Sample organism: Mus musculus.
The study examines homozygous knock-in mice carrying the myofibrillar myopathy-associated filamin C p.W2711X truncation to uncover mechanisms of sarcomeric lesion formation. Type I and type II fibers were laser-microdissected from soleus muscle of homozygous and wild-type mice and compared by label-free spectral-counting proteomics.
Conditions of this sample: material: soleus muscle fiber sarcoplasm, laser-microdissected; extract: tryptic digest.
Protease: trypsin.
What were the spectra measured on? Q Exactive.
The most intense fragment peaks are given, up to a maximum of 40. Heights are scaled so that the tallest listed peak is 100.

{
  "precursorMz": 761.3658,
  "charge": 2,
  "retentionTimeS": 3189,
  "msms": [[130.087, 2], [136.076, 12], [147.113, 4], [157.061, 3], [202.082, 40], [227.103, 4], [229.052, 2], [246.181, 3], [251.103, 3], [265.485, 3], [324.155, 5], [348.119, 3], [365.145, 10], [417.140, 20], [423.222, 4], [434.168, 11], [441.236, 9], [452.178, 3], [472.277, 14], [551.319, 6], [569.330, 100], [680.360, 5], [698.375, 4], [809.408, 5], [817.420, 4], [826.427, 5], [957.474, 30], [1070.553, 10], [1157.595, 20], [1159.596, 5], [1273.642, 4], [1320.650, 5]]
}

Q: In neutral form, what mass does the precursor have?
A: 1520.717 Da, obtained as 2 × (m/z − 1.00728).

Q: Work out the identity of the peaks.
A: y1 (147.11), y2 (246.18), y4 (472.28), y5 (569.33), y6 (698.38), y7 (826.43), y8 (957.47), y9 (1070.55), y10 (1157.60), y11 (1320.65), b2 (202.08), b3 (365.15), b4 (452.18), y1-NH3 (130.09), y5-H2O (551.32), y6-H2O (680.36), y7-NH3 (809.41), b3-NH3 (348.12), b4-H2O (434.17), internal EP (227.10), internal YS (251.10), internal EPP (324.16), internal PPEV (423.22), Imm-Y (136.08)

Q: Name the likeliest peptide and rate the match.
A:
* SNYSIMQEPPEVK: 99%

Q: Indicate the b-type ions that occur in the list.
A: b2, b3 and b4.

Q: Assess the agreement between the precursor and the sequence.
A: Expected m/z 761.3663; deviation -0.7 ppm.

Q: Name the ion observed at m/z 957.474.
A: The ion y8 gives the peak at m/z 957.474; it corresponds to the last 8 residues (MQEPPEVK), charge 1+.

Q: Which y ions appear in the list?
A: y1, y2, y4, y5, y6, y7, y8, y9, y10 and y11.